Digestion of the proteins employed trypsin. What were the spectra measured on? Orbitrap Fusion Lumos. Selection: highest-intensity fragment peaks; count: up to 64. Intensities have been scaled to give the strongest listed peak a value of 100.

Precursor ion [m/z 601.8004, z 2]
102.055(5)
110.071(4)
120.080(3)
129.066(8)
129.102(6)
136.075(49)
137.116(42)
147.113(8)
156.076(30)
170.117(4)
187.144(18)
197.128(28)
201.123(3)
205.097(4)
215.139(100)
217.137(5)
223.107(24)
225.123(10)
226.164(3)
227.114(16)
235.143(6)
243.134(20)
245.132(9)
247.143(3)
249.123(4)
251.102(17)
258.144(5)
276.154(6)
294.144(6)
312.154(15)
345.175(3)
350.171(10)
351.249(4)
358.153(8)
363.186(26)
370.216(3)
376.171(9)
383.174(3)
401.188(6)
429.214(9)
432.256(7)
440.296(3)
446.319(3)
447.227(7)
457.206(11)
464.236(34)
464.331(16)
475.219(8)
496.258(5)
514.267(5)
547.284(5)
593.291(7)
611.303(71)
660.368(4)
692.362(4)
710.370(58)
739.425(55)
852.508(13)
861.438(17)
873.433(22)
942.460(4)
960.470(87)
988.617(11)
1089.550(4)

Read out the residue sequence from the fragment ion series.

The 2+ precursor at m/z 601.8004 corresponds to a neutral mass of 1201.586 Da.

y series, read from the C-terminus, beginning at water plus a proton (19.018):
y1 147.113: +128.095 = K
y2 276.154: +129.041 = E
y3 363.186: +87.032 = S
y4 464.236: +101.050 = T
y5 611.303: +147.067 = F
y6 710.370: +99.067 = V
y7 873.433: +163.063 = Y
y8 960.470: +87.037 = S
Last y ion to MH+: 242.12 = a gap that fits E + L/I, or K + N (order open)

Together the steps give <242.12>SYVFTSEK, with each open stretch written as its mass.

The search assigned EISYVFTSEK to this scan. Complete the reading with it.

The gap of 242.12 is EI, calculated 242.127.
Total: 1201.587 Da calculated, 1201.586 Da from the precursor.

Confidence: very high
Labelled peaks:
m/z 102.055: a1+
m/z 120.080: imm. F
m/z 129.102: y1-H2O+
m/z 136.075: imm. Y
m/z 147.113: y1+
m/z 201.123: int(IS)
m/z 215.139: a2+
m/z 223.107: int(SY-CO)
m/z 225.123: b2-H2O+
m/z 243.134: b2+
m/z 247.143: int(VF)
m/z 249.123: int(FT)
m/z 251.102: int(SY)
m/z 258.144: y2-H2O+
m/z 276.154: y2+
m/z 312.154: b3-H2O+
m/z 345.175: y3-H2O+
m/z 350.171: int(SYV)
m/z 363.186: y3+
m/z 464.236: y4+
m/z 475.219: b4-H2O+
m/z 593.291: prec-NH3++
m/z 611.303: y5+
m/z 692.362: y6-H2O+
m/z 710.370: y6+
m/z 873.433: y7+
m/z 942.460: y8-H2O+
m/z 960.470: y8+